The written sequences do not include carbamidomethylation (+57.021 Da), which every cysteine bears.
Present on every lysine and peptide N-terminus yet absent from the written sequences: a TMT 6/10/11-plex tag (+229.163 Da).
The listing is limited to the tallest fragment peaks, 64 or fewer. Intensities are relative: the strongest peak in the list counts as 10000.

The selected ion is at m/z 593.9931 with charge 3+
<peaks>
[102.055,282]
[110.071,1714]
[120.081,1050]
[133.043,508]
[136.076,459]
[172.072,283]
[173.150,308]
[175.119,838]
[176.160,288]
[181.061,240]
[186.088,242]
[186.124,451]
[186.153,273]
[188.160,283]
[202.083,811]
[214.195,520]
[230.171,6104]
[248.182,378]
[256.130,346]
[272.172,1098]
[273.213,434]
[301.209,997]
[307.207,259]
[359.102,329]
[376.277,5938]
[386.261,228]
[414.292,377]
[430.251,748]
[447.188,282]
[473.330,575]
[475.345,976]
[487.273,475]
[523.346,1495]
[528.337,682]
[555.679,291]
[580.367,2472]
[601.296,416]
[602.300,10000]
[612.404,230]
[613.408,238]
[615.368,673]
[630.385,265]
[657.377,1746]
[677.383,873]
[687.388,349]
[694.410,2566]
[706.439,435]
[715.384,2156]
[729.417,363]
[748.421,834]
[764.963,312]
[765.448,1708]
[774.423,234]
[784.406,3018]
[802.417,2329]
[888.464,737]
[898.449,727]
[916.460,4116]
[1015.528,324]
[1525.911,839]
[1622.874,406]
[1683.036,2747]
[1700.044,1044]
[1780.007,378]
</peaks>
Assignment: AEGDISNVANGFK - near certain, 99%
PTMs: only the fixed ones | Error: +0.3 ppm | Backbone bonds with an ion: 12 of 12 | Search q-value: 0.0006 | Taxon: Homo sapiens | Neutral mass: 1778.957 Da | Stretches of unproven order: none
Explained peaks: {"376.277": "y(1)", "523.346": "y(2)", "580.367": "y(3)", "694.410": "y(4)", "765.448": "y(5)", "301.209": "b(1)", "430.251": "b(2)", "487.273": "b(3)", "602.300": "b(4)", "715.384": "b(5)", "802.417": "b(6)", "916.460": "b(7)", "1015.528": "b(8)", "677.383": "y(4)-NH3", "748.421": "y(5)-NH3", "784.406": "b(6)-H2O", "898.449": "b(7)-H2O", "273.213": "a(1)", "687.388": "a(5)", "774.423": "a(6)", "888.464": "a(7)", "172.072": "internal-NG", "186.088": "internal-AN", "202.083": "internal-SN", "102.055": "immonium E", "120.081": "immonium F", "230.171": "whole tag"}

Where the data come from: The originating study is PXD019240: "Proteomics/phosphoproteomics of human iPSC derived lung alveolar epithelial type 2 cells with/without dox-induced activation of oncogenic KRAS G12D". Source species: Homo sapiens. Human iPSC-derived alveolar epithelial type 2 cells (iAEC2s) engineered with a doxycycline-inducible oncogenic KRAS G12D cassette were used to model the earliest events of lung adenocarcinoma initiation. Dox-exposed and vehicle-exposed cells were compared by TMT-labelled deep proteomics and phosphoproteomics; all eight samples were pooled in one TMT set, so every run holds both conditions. The sample: strain: iPSC line with NKX2-1 GFP and SFTPC tdTomato reporters; material: iPSC-derived alveolar epithelial type 2 cells; genotype: doxycycline-inducible KRAS G12D in AAVS1; extract: whole proteome; tmt mix: doxycycline vs vehicle. The digesting enzyme was trypsin. The peptides were measured on Q Exactive HF-X. Peaks come from MaxQuant's processed lists, in which most multiply charged fragments are given as 1+.